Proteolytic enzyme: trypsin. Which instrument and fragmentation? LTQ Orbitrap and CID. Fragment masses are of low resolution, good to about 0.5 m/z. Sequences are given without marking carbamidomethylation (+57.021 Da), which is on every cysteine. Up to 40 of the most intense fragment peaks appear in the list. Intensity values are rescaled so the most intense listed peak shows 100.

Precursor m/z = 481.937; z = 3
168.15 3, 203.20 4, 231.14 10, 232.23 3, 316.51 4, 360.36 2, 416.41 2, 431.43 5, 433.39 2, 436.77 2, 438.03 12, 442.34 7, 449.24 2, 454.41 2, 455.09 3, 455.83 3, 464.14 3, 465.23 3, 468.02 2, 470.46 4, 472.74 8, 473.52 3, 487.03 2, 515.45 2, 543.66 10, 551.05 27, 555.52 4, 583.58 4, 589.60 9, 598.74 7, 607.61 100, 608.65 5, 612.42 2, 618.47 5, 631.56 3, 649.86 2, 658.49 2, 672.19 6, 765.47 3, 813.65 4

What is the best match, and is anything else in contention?
TEIARLEAEAGRK
P(correct): 0.99
Lower-ranked matches: nothing close

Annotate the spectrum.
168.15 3 [?], 203.20 4 [a2+], 231.14 10 [b2+], 232.23 3 [?], 316.51 4 [?], 360.36 2 [y3+], 416.41 2 [?], 431.43 5 [y4+], 433.39 2 [?], 436.77 2 [?], 438.03 12 [?], 442.34 7 [?], 449.24 2 [?], 454.41 2 [?], 455.09 3 [?], 455.83 3 [?], 464.14 3 [?], 465.23 3 [?], 468.02 2 [?], 470.46 4 [?], 472.74 8 [?], 473.52 3 [?], 487.03 2 [?], 515.45 2 [y9++], 543.66 10 [?], 551.05 27 [y10++], 555.52 4 [?], 583.58 4 [?], 589.60 9 [?], 598.74 7 [?], 607.61 100 [y11++], 608.65 5 [?], 612.42 2 [?], 618.47 5 [?], 631.56 3 [y6+], 649.86 2 [?], 658.49 2 [?], 672.19 6 [y12++], 765.47 3 [?], 813.65 4 [b7+]

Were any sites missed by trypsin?
2 missed, following R5 and R12.

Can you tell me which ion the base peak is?
What appears at m/z 607.61 is y11++, namely the last 11 residues (IARLEAEAGRK), charge 2+.

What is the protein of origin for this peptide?
DUF1192 domain-containing protein (HB770_20310, A0A2L1D2Y4, Rhizobium leguminosarum), residues 38 to 50.